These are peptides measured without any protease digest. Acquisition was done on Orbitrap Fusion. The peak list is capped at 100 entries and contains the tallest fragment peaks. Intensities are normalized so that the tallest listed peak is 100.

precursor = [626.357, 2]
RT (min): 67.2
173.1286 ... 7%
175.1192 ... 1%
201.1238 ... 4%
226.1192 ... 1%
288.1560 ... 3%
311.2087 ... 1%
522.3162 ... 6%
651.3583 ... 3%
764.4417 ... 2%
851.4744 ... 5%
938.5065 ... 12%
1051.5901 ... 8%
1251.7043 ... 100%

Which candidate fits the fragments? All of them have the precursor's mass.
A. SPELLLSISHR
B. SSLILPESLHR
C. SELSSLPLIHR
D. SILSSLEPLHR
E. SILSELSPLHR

(D)
How many b and y ions does each candidate match? 1 for A, 3 for B, 1 for C, 8 for D and 6 for E.

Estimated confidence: confident
Annotated peaks: 173.1286 = a2, 175.1192 = y1, 201.1238 = b2, 288.1560 = internal-LSS, 522.3162 = y4, 651.3583 = y5, 764.4417 = y6, 851.4744 = y7, 938.5065 = y8, 1051.5901 = y9, 1251.7043 = prec